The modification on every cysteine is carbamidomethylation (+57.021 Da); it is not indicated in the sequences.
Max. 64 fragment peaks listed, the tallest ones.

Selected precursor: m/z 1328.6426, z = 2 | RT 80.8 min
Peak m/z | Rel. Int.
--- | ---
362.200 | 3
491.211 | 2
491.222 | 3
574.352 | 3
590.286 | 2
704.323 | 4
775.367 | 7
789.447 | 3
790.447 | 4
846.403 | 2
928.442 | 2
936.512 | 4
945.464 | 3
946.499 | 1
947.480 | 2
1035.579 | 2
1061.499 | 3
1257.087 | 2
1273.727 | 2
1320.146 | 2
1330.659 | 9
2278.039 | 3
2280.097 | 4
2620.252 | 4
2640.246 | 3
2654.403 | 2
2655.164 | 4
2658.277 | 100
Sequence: FVEDVNAAVDGSTDGGSVFSQLVQSK, probability 90%
Modified residues: none
Theoretical neutral mass: 2655.2664 Da
Precursor mass error: +1.6 ppm
Cleavages seen: 11 of 25
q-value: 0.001
Specificity: one end was not made by the enzyme
Matched peaks: {"362.200": "y3", "574.352": "y5", "789.447": "y7", "936.512": "y8", "1035.579": "y9", "491.211": "b4", "590.286": "b5", "704.323": "b6", "775.367": "b7", "846.403": "b8", "945.464": "b9", "928.442": "b9-17", "2278.039": "b23-17", "1320.146": "parent-17^2+"}

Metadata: The digest was prepared with trypsin. The peptides were measured on timsTOF HT.